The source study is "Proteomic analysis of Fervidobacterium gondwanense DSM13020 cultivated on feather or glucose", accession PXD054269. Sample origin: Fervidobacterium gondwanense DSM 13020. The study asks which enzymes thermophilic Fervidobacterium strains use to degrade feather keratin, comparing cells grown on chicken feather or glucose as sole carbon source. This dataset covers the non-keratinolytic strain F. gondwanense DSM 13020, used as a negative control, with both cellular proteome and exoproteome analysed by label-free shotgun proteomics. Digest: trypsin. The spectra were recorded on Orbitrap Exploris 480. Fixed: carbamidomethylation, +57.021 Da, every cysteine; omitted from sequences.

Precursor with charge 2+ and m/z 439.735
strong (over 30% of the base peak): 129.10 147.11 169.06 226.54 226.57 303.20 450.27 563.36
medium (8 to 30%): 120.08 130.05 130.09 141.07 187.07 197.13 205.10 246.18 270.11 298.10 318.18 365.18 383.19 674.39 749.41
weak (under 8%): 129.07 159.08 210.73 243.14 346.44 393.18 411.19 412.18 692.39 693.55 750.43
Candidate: EGEIFGVK
Est. probability: 0.99
Molecular formula: C40H63N9O13
Calculated monoisotopic mass: 877.4545 Da
Matched intensity: 69%
Protein: Aminomethyltransferase (gcvT, A0A1M7SI14)
Position in protein: 242-249
Species: Fervidobacterium gondwanense
Neutral mass: 877.455 Da
Residues whose order the peaks leave open: none
Ions assigned: 147.11: y1, 246.18: y2, 303.20: y3, 450.27: y4, 563.36: y5, 692.39: y6, 749.41: y7, 187.07: b2, 129.10: y1-H2O, 130.09: y1-NH3, 674.39: y6-H2O, 169.06: b2-H2O, 298.10: b3-H2O, 411.19: b4-H2O, 159.08: a2, 205.10: int. FG, 243.14: int. EI, 318.18: int. IFG, 120.08: immonium F